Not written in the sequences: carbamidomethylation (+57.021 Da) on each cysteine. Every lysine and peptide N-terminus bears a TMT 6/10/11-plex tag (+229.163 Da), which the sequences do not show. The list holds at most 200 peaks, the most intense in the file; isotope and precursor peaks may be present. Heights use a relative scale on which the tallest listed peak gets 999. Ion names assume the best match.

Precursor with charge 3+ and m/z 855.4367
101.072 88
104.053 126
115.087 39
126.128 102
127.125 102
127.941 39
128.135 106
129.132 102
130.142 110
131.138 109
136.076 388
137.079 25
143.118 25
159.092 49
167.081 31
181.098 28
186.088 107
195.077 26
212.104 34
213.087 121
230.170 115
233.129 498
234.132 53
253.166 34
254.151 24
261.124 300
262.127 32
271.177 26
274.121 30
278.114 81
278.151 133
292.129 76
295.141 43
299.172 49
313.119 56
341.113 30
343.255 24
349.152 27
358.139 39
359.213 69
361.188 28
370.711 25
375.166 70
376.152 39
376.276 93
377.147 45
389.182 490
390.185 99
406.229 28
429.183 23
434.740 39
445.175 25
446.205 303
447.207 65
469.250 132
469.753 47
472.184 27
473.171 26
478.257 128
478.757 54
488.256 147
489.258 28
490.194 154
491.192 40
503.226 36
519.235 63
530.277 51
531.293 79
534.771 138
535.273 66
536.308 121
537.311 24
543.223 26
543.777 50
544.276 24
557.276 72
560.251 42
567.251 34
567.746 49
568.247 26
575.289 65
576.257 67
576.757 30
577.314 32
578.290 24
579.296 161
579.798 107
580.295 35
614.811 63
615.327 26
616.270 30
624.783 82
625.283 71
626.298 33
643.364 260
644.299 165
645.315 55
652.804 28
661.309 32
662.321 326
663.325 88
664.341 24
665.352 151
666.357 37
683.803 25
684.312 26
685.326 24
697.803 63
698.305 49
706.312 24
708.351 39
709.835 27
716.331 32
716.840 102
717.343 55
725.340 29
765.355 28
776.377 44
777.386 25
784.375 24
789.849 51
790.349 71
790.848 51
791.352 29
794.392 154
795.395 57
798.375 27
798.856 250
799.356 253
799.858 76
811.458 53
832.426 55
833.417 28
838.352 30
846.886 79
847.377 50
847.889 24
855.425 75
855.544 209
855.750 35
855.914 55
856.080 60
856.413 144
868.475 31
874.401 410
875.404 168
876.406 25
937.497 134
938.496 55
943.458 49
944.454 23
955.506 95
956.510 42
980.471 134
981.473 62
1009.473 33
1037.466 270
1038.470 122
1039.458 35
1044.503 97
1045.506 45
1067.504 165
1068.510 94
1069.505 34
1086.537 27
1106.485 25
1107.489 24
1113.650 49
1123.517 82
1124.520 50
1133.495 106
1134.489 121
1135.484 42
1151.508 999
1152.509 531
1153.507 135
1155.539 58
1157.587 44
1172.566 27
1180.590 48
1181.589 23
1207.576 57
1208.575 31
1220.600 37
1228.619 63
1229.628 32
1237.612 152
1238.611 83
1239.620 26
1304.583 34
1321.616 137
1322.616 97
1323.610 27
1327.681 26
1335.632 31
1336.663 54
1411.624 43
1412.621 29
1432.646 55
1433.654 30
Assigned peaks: 376.276 = y1; 536.308 = y2; 665.352 = y3; 794.392 = y4; 980.471 = y5; 1067.504 = y6; 1180.590 = y7; 1237.612 = y8; 530.277 = b3; 643.364 = b4; 811.458 = b6; 868.475 = b7; 955.506 = b8; 1086.537 = b9; 1157.587 = b10; 1228.619 = b11; 1327.681 = b12; 776.377 = y4-H2O; 389.182 = y4-NH3 2+; 937.497 = b8-H2O; 274.121 = int. MAA; 299.172 = int. ANL; 445.175 = int. WEE; 104.053 = imm(M); 159.092 = imm(W); 230.170 = tag ion; 126.128 = reporter; 127.125 = reporter; 128.135 = reporter; 129.132 = reporter; 130.142 = reporter; 131.138 = reporter; 537.311 = y2 isotope; 666.357 = y3 isotope; 777.386 = y4-H2O isotope; 795.395 = y4 isotope; 938.496 = b8-H2O isotope; 956.510 = b8 isotope; 981.473 = y5 isotope; 1068.510 = y6 isotope; 1069.505 = y6 2nd isotope; 1181.589 = y7 isotope; 1229.628 = b11 isotope; 1238.611 = y8 isotope; 1239.620 = y8 2nd isotope
What it could be:
* DANLPAGSMAAVGLSWEECK (near certain, 99%)
Mods: only the fixed ones | Share of listed intensity explained: 24% | Backbone bonds with an ion: 16 of 19 | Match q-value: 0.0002 | Precursor neutral mass: 2563.288 Da | Residues the ladder does not order: D1-N3, P5-A6

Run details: Sample: Rattus norvegicus. Proteolysis: trypsin. The peptide ions were fragmented by HCD; the mass spectrometer was Q Exactive HF.